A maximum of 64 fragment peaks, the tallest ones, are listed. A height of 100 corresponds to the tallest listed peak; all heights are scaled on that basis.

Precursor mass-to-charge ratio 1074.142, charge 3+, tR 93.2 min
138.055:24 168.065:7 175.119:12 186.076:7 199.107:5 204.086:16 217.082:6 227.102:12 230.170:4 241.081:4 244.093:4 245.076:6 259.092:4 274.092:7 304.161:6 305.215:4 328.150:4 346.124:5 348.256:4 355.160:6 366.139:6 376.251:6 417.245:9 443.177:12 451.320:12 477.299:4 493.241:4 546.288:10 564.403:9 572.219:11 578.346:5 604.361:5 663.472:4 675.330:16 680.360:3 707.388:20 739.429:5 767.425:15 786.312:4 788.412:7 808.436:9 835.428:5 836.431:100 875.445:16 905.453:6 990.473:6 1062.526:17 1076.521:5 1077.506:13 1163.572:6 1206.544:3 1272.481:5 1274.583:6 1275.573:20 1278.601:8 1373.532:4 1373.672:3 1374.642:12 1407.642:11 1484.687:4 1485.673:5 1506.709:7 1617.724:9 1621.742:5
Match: (+304.21)-ATTEEPETDEVDQVS(+79.97)ESNSIEELER
Confidence: probable, 95%
Also possible: none close
Modifications: a TMTpro tag on the N-terminus and phosphorylation on S15 | Matched intensity: 61% | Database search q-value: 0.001 | From protein: STE20-like serine/threonine-protein kinase (Slk, O08815) | Protein's organism: Rattus norvegicus | Observed mass: 3219.404 Da | Residues the ladder does not order: P6-E7, Q13-E16, S17-N18
Peak annotations: 175.119 = y_1 | 304.161 = y_2 | 417.245 = y_3 | 546.288 = y_4 | 675.330 = y_5 | 788.412 = y_6 | 875.445 = y_7 | 1076.521 = y_9 | 376.251 = b_1 | 477.299 = b_2 | 578.346 = b_3 | 707.388 = b_4 | 836.431 = b_5 | 1062.526 = b_7 | 1163.572 = b_8 | 1278.601 = b_9 | 1407.642 = b_10 | 1506.709 = b_11 | 1621.742 = b_12 | 1274.583 = y_11-H3PO4 | 348.256 = a_1 | 808.436 = a_5 | 199.107 = internal-EP-CO | 217.082 = internal-TD | 227.102 = internal-EP | 241.081 = internal-EE-H2O | 244.093 = internal-DQ | 245.076 = internal-DE | 259.092 = internal-EE | 328.150 = internal-PET | 346.124 = internal-ETD | 443.177 = internal-PETD | 572.219 = internal-PETDE | 305.215 = cleaved tag

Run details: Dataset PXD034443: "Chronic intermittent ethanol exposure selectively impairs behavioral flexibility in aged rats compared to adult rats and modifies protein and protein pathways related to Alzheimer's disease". Origin (species): Rattus norvegicus. Sample details: material: hippocampus; time: aged (70 weeks old at start); extract: phosphopeptide enrichment; tmt mix: ethanol gavage and water gavage rats; fraction: 11. The sample was digested using trypsin. Instrument for these spectra: Q Exactive HF.